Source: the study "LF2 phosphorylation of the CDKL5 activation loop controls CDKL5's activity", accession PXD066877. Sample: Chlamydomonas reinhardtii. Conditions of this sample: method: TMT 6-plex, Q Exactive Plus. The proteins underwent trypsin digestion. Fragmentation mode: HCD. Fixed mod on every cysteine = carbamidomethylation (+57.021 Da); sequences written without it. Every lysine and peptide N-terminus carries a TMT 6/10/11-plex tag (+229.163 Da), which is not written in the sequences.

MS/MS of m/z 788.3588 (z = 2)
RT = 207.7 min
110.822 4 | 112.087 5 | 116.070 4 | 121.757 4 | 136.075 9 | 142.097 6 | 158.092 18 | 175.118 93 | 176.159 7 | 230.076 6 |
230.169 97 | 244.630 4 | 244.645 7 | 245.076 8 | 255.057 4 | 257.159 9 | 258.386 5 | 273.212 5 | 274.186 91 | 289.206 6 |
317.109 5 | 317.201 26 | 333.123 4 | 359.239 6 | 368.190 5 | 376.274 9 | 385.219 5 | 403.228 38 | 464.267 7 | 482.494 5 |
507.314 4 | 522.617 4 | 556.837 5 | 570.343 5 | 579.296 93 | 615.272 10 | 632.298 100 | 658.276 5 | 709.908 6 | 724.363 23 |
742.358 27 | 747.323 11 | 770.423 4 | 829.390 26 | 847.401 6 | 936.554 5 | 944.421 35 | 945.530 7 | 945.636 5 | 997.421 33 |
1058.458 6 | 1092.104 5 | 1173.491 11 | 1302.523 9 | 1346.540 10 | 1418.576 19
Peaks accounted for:
mz,ion
175.118,y1 +R
274.186,y2 +V
403.228,y3 +E
632.298,y5 +ND
747.323,y6 +N[Deamidated]
997.421,y8 +YS
317.201,b1 +S
464.267,b2 +F
579.296,b3 +D
742.358,b4 +Y
829.390,b5 +S
944.421,b6 +N[Deamidated]
1058.458,b7 +N
1173.491,b8 +D
1302.523,b9 +E
158.092,y1-17
257.159,y2-17
385.219,y3-18
615.272,y5-17
289.206,a1
230.076,N[Deamidated]N internal
245.076,DE internal
317.109,SN[Deamidated]N internal
112.087,imm R-17
136.075,imm Y
230.169,cleaved tag
Plausible peptides:
1. SFDYSN[Deamidated]NDEVR	0.99
PTMs: deamidation on N6 | Elemental formula: C64[13C]4H99N16[15N]O26 | Monoisotopic mass: 1574.7052 Da | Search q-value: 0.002 | Protein match: Intraflagellar transport protein 172 (IFT172, Q5DM57) | Protein positions: 236-246 | Organism: Chlamydomonas reinhardtii | Measured neutral mass: 1574.703 Da | Stretches of unproven order: none